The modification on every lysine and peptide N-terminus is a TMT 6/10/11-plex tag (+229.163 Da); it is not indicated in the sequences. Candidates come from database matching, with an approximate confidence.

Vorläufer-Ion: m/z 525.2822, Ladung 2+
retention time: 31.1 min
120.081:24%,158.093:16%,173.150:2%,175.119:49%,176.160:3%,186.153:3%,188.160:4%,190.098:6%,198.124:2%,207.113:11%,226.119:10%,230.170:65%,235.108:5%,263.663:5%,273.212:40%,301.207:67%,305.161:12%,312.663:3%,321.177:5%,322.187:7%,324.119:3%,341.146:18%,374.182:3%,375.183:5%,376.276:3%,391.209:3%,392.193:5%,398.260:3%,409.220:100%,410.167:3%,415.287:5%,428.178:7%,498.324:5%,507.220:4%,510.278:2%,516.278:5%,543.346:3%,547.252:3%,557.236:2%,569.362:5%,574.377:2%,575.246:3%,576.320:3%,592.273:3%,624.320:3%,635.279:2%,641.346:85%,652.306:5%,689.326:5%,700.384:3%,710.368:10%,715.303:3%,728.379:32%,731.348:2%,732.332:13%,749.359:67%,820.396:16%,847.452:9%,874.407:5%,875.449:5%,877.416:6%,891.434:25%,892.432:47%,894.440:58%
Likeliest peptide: APQDSFR
Confidence in the match: probable, 95%
PTMs: only the fixed ones
Molecular formula: C43[13C]4H73N12[15N]O14
Mass error: -0.6 ppm
Explained intensity: 75%
From protein: peptidylprolyl isomerase (zda, Q7K3D4)
Organism: Drosophila melanogaster
Observed mass: 1048.550 Da
What each peak is:
- y1, 175.119
- y2, 322.187
- y3, 409.220
- y5, 652.306
- y6, 749.359
- y6^2, 375.183
- b1, 301.207
- b2, 398.260
- b4, 641.346
- b5, 728.379
- b6, 875.449
- y1-NH3, 158.093
- y2-NH3, 305.161
- y3-H2O, 391.209
- y3-NH3, 392.193
- y4-NH3, 507.220
- y5-NH3, 635.279
- y6-H2O, 731.348
- y6-NH3, 732.332
- b4-NH3, 624.320
- b5-H2O, 710.368
- a1, 273.212
- a3, 498.324
- a5, 700.384
- a6, 847.452
- p-H2O^2, 516.278
- internal-PQ-CO, 198.124
- internal-SF-CO, 207.113
- internal-PQ, 226.119
- internal-SF, 235.108
- internal-PQD, 341.146
- internal-PQDS, 428.178
- internal-PQDSF, 575.246
- immonium F, 120.081
- cleaved tag, 230.170

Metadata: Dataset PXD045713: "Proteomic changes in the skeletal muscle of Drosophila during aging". Organism: Drosophila melanogaster. Sample details: run type: fraction series; strain: w1118; material: thorax (skeletal muscle), male; mixed conditions: age 1 week and 8 weeks; fraction: 9. Proteolysis: trypsin. Acquired on Orbitrap Fusion with HCD.